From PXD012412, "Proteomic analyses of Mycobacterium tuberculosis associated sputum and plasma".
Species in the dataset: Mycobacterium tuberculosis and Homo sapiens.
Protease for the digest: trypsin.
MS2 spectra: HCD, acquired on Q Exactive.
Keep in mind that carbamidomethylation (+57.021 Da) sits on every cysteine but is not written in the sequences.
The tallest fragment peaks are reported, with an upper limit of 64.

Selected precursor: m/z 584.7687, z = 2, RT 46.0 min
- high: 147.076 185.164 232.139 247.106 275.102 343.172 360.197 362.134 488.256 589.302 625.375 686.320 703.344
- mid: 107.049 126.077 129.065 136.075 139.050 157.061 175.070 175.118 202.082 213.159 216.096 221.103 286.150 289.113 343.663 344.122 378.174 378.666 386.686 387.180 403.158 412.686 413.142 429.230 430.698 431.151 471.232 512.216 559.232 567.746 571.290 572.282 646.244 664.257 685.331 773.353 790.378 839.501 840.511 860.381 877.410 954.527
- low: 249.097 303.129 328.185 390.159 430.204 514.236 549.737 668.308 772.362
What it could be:
1. QYSSNTQQGR (secure, 99%)
Molecular formula: C46H73N17O19
Calculated mass: 1167.5269 Da
Cleavages seen: 8 of 9
Protein: Alpha-amylase 1A (AMY1A, P0DUB6)
Protein positions: 16-25
Cleavage: one end was not made by the enzyme
Stretches of unproven order: Q1-Y2
Fragment annotation: 136.075 = immonium Y, 147.076 = int(SS-CO), 157.061 = int(SS-H2O), 175.070 = int(SS), 175.118 = y(1), 202.082 = int(SN), 216.096 = int(NT), 232.139 = y(2), 275.102 = b(2)-NH3, 286.150 = y(5)-H2O++, 289.113 = int(SSN), 303.129 = int(SNT), 343.172 = y(3)-NH3, 343.663 = y(6)-NH3++, 360.197 = y(3), 362.134 = b(3)-NH3, 386.686 = y(7)-H2O++, 387.180 = y(7)-NH3++, 390.159 = int(SSNT), 430.204 = y(8)-H2O++, 430.698 = y(8)-NH3++, 471.232 = y(4)-NH3, 488.256 = y(4), 571.290 = y(5)-H2O, 572.282 = y(5)-NH3, 589.302 = y(5), 664.257 = b(6)-NH3, 685.331 = y(6)-H2O, 686.320 = y(6)-NH3, 703.344 = y(6), 772.362 = y(7)-H2O, 773.353 = y(7)-NH3, 790.378 = y(7), 860.381 = y(8)-NH3, 877.410 = y(8)